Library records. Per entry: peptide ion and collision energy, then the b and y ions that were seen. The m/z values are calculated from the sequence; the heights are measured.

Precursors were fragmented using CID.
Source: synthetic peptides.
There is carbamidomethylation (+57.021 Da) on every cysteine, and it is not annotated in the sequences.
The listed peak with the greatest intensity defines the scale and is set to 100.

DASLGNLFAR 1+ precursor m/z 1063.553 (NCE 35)
1. 506.309=2 y4
2. 671.336=2 b7
3. 677.373=2 y6
4. 790.457=2 y7
5. 877.489=3 y8
6. 948.526=100 y9

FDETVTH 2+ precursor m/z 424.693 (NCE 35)
1. 156.077=4 y1
2. 257.124=6 y2
3. 263.103=65 b2
4. 351.159=15 y6(2+)
5. 356.193=15 y3
6. 392.145=20 b3
7. 457.241=31 y4
8. 493.193=4 b4
9. 586.283=100 y5
10. 701.310=28 y6

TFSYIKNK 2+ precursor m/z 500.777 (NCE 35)
1. 147.113=1 y1
2. 249.123=22 b2
3. 261.156=8 y2
4. 333.203=1 y5(2+)
5. 336.155=5 b3
6. 376.719=18 y6(2+)
7. 389.251=8 y3
8. 427.724=1 b7(2+)
9. 450.253=16 y7(2+)
10. 612.303=3 b5
11. 665.398=17 y5
12. 740.398=1 b6
13. 752.430=100 y6
14. 854.441=5 b7
15. 899.499=1 y7

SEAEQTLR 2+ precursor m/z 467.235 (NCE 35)
1. 175.119=5 y1
2. 217.082=45 b2
3. 288.203=20 y2
4. 359.198=7 y6(2+)
5. 389.251=19 y3
6. 417.162=12 b4
7. 423.719=3 y7(2+)
8. 517.309=21 y4
9. 545.220=5 b5
10. 646.268=24 b6
11. 717.389=100 y6
12. 759.352=3 b7

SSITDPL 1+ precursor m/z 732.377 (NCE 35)
1. 229.155=22 y2
2. 288.155=6 b3
3. 344.182=9 y3
4. 389.203=4 b4
5. 445.229=8 y4
6. 504.230=100 b5
7. 558.313=4 y5
8. 601.283=6 b6

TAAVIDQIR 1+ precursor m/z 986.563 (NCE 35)
1. 288.203=6 y2
2. 416.262=100 y3
3. 456.282=13 b5
4. 531.289=6 y4
5. 644.373=5 y5
6. 699.367=17 b7
7. 743.441=6 y6
8. 812.451=12 b8
9. 814.478=30 y7

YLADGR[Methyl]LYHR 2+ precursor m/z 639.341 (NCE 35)
1. 277.155=4 b2
2. 312.178=3 y2
3. 408.235=100 y6(2+)
4. 463.219=3 b4
5. 465.749=3 y7(2+)
6. 475.241=4 y3
7. 483.756=1 b8(2+)
8. 501.267=4 y8(2+)
9. 552.285=5 b9(2+)
10. 557.809=1 y9(2+)
11. 588.325=8 y4
12. 690.357=1 b6
13. 803.441=1 b7
14. 815.464=1 y6
15. 966.504=5 b8
16. 1103.563=35 b9

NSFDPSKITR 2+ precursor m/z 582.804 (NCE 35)
1. 175.119=3 y1
2. 202.082=8 b2
3. 276.167=5 y2
4. 302.692=2 y5(2+)
5. 349.151=10 b3
6. 351.219=30 y6(2+)
7. 389.251=10 y3
8. 408.732=6 y7(2+)
9. 464.178=16 b4
10. 482.267=36 y8(2+)
11. 517.346=5 y4
12. 525.783=26 y9(2+)
13. 561.230=7 b5
14. 604.378=5 y5
15. 701.430=100 y6
16. 776.357=2 b7
17. 816.457=30 y7
18. 889.441=2 b8
19. 963.526=14 y8
20. 990.489=3 b9

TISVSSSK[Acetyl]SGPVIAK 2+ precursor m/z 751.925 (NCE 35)
1. 215.139=2 b2
2. 218.150=12 y2
3. 302.171=4 b3
4. 331.234=35 y3
5. 336.208=1 y7(2+)
6. 401.239=5 b4
7. 430.302=2 y4
8. 460.240=2 b9(2+)
9. 488.271=8 b5
10. 508.293=2 y10(2+)
11. 527.355=37 y5
12. 551.809=12 y11(2+)
13. 575.304=3 b6
14. 584.377=85 y6
15. 586.812=1 b12(2+)
16. 601.343=16 y12(2+)
17. 644.859=93 y13(2+)
18. 662.336=4 b7
19. 671.409=96 y7
20. 678.872=2 b14(2+)
21. 701.401=3 y14(2+)
22. 832.441=12 b8
23. 841.514=32 y8
24. 919.473=19 b9
25. 928.546=39 y9
26. 976.495=9 b10
27. 1015.578=55 y10
28. 1073.547=1 b11
29. 1102.610=100 y11
30. 1172.616=44 b12
31. 1201.679=10 y12
32. 1285.700=70 b13
33. 1288.711=27 y13
34. 1356.737=21 b14

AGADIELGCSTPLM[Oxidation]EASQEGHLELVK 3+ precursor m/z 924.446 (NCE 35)
1. 315.130=1 b4
2. 359.265=2 y3
3. 428.214=5 b5
4. 462.761=10 y8(2+)
5. 557.257=6 b6
6. 601.392=2 y5
7. 670.341=16 b7
8. 727.362=6 b8
9. 738.451=2 y6
10. 743.864=3 y13(2+)
11. 795.472=6 y7
12. 848.932=21 y15(2+)
13. 887.393=8 b9
14. 899.456=17 y16(2+)
15. 942.972=9 y17(2+)
16. 974.425=2 b10
17. 1022.988=15 y18(2+)
18. 1051.498=100 y19(2+)
19. 1052.573=10 y9
20. 1075.472=2 b11
21. 1108.040=51 y20(2+)
22. 1139.605=3 y10
23. 1142.515=2 b22(2+)
24. 1172.525=44 b12
25. 1207.036=2 b23(2+)
26. 1210.643=2 y11
27. 1229.104=10 y22(2+)
28. 1263.578=3 b24(2+)
29. 1286.617=4 y23(2+)
30. 1313.112=3 b25(2+)
31. 1322.136=3 y24(2+)

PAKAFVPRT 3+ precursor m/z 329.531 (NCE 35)
1. 120.066=3 y1
2. 187.113=11 y3(2+)
3. 236.648=2 y4(2+)
4. 258.152=4 b5(2+)
5. 276.167=2 y2
6. 297.192=3 b3
7. 307.687=47 b6(2+)
8. 310.182=1 y5(2+)
9. 368.229=3 b4
10. 373.219=100 y3
11. 409.748=2 y7(2+)
12. 445.266=15 y8(2+)
13. 472.288=4 y4
14. 515.298=2 b5
15. 614.366=3 b6